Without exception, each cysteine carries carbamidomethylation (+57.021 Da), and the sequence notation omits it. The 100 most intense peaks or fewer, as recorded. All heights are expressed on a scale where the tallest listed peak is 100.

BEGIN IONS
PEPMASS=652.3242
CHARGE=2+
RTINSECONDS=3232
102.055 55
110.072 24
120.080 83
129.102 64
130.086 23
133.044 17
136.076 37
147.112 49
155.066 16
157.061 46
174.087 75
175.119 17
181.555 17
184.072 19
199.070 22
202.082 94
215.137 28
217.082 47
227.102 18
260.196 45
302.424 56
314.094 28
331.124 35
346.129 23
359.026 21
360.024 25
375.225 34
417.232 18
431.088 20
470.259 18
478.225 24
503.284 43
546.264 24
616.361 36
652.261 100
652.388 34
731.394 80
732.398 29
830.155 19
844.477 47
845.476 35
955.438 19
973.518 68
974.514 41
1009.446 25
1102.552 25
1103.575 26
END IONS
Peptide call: NSEELDIQDLK (prob. 0.99)
Error: +2.7 ppm; Share of listed intensity explained: 58%; From protein: Apolipoprotein B-100 (APOB, P04114); Protein positions: 602-612; Measured neutral mass: 1302.634 Da; Termini: one end was not made by the enzyme; Residues whose order the peaks leave open: N1-S2
Interpreted peaks:
ion	m/z
y1	147.11
y2	260.20
y3	375.23
y4	503.28
y5	616.36
y6	731.39
y7	844.48
y8	973.52
y9	1102.55
b2	202.08
b3	331.12
y1-18	129.10
y1-17	130.09
b2-18	184.07
b3-17	314.09
a2	174.09
int SE-18	199.07
int SE	217.08
int LDIQ	470.26
Imm-E	102.06
y6 M+1	732.40
y7 M+1	845.48
y8 M+1	974.51

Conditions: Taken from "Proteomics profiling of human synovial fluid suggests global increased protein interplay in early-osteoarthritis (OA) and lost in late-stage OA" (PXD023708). Sample species: Homo sapiens. The sample: material: synovial fluid; clinical group: knee osteoarthritis. Proteins were digested with trypsin. Recorded with HCD fragmentation (instrument: Q Exactive HF-X).